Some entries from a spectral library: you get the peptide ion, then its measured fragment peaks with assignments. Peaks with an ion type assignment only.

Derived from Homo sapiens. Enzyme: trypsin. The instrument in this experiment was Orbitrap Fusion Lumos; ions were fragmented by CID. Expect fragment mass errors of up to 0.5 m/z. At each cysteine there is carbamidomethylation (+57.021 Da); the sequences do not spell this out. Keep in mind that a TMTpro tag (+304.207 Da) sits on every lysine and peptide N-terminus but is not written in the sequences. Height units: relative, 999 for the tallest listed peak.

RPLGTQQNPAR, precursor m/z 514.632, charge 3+
175.12	248	y1
326.18	89	y3-NH3
343.18	102	y3
457.31	142	y4
461.31	65	b1
479.36	201	b6++
508.85	703	parent-H2O+++
543.51	72	b7++
585.31	93	y5
600.38	887	b8++
648.88	261	b9++
654.46	71	b3-NH3
684.39	999	b10++
711.41	59	b4-NH3
713.39	106	y6
871.48	104	y8
1081.60	122	y10
1082.63	83	y10 isotope
Estimated probability: 99%